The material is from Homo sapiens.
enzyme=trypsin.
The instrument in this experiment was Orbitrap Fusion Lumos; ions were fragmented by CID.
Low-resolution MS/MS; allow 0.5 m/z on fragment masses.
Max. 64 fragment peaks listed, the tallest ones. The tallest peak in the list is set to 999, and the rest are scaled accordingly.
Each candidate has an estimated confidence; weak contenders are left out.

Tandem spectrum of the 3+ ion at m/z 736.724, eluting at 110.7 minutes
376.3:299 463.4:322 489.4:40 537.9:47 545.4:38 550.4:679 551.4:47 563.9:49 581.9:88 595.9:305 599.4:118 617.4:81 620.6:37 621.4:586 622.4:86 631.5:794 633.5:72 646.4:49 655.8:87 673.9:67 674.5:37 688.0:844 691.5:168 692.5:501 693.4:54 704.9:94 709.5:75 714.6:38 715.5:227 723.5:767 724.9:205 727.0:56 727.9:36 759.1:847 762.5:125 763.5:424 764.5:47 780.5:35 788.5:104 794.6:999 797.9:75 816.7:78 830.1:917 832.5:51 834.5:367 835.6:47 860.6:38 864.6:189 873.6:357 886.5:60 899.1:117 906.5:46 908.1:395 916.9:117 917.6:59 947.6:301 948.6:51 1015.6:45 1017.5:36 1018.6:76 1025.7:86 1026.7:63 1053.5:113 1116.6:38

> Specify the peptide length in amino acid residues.
A total of 16 residues.

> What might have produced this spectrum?
[+229.1629]-WETPYM[+15.9949]HALAAAASSK[+229.1629], probability 99%

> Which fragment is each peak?
- 376.3: y1
- 463.4: y2
- 545.4: b2
- 550.4: y3
- 551.4: y3 iso1
- 595.9: b7^2
- 621.4: y4
- 622.4: y4 iso1
- 631.5: b8^2
- 646.4: b3
- 674.5: y5-H2O
- 688.0: b9^2
- 692.5: y5
- 693.4: y5 iso1
- 723.5: b10^2
- 724.9: y12-NH3^2 or y12-H2O^2
- 759.1: b11^2
- 763.5: y6
- 764.5: y6 iso1
- 794.6: b12^2
- 830.1: b13^2
- 832.5: y14^2
- 834.5: y7
- 835.6: y7 iso1
- 864.6: b14-H2O^2
- 873.6: b14^2
- 906.5: b5
- 908.1: b15-H2O^2
- 916.9: b15^2
- 947.6: y8
- 948.6: y8 iso1
- 1018.6: y9
- 1053.5: b6

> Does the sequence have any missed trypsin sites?
It has none.

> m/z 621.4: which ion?
m/z 621.4: y4, the last 4 residues (ASSK), charge 1+.

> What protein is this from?
Guanidinoacetate N-methyltransferase (GAMT, Q14353), residues 45 to 60.